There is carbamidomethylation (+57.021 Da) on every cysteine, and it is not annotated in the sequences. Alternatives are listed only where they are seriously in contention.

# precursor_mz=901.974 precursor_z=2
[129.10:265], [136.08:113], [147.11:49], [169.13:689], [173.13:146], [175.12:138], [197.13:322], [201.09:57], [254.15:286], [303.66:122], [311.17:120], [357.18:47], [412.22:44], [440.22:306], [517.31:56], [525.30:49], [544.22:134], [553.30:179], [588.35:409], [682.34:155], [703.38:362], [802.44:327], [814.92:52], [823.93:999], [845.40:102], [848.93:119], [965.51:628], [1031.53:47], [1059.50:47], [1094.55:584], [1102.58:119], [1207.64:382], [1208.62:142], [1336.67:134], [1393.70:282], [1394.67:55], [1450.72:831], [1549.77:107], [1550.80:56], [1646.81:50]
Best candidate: GVPVGGELEYVDAGTIAR, 99%
Chemical formula: C79H127N21O27 | Cleavages seen: 13 of 17 | Neutral mass: 1801.933 Da
Peak identities: 175.12: y1, 517.31: y5, 588.35: y6, 703.38: y7, 802.44: y8, 965.51: y9, 1094.55: y10, 1207.64: y11, 1336.67: y12, 1393.70: y13, 1450.72: y14, 1549.77: y15, 823.93: y16++, 254.15: b3, 814.92: y16-H2O++, 129.10: a2, 169.13: int. VP-CO, 197.13: int. VP, 311.17: int. PVGG, 357.18: int. GGEL, 440.22: int. PVGGE, 553.30: int. PVGGEL, 136.08: Imm-Y

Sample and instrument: Taxonomy: Burkholderia sp. H5.7(2011). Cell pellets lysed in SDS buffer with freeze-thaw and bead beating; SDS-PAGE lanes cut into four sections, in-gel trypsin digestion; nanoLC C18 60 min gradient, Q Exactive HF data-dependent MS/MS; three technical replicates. The sample: strain: SRS-46; genome: SAMN08567954; material: cells; treatment: uranyl nitrate; dose: 1000 µM uranium; time: 1 day; medium: 4 M medium with 0.04% yeast extract. The proteins underwent trypsin digestion.